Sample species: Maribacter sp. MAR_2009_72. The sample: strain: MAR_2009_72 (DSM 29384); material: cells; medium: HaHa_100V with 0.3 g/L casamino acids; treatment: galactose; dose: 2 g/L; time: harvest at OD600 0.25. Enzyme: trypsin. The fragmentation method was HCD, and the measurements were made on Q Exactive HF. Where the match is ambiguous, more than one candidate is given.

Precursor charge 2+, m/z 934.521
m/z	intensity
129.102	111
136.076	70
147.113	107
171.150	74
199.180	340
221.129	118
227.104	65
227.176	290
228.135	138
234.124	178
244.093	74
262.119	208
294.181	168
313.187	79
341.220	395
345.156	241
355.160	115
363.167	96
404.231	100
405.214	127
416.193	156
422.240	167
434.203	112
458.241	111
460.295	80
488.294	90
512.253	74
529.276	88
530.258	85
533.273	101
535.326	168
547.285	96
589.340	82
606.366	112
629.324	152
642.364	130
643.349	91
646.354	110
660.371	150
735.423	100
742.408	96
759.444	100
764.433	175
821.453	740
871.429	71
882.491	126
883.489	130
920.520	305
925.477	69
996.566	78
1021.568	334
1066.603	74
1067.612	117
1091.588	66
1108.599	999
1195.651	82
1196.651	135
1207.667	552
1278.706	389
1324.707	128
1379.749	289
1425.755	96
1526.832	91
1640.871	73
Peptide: LINFTAVSTVGGTALQFK with an M+1 precursor
Posterior probability: 0.90
Other candidates: none
Molecular formula: C86H139N21O25
Theoretical neutral mass: 1866.0251 Da
Explained intensity: 75%
Backbone bonds with an ion: 15 of 17
Observed mass: 1867.027 Da (M+1 peak)
Explained peaks: 1108.599 (y11), 821.453 (y8), 1207.667 (y12), 341.220 (b3), 1278.706 (y13), 199.180 (a2), 1021.568 (y10), 920.520 (y9), 227.176 (b2), 1379.749 (y14), 345.156 (internal-NFT-H2O), 262.119 (internal-NF), 234.124 (internal-NF-CO), 764.433 (y7), 294.181 (y2), 535.326 (y4), 422.240 (y3), 660.371 (b6), 228.135 (internal-IN), 642.364 (b6-H2O), 405.214 (y3-NH3), 434.203 (internal-NFTA), 606.366 (y5), 129.102 (y1-H2O), 147.113 (y1), 759.444 (b7), 404.231 (y3-H2O), 742.408 (b7-NH3), 363.167 (internal-NFT), 1526.832 (y15), 643.349 (b6-NH3), 488.294 (b4), 589.340 (b5), 460.295 (a4), 313.187 (internal-ALQ), 1640.871 (y16), 1091.588 (y11-NH3)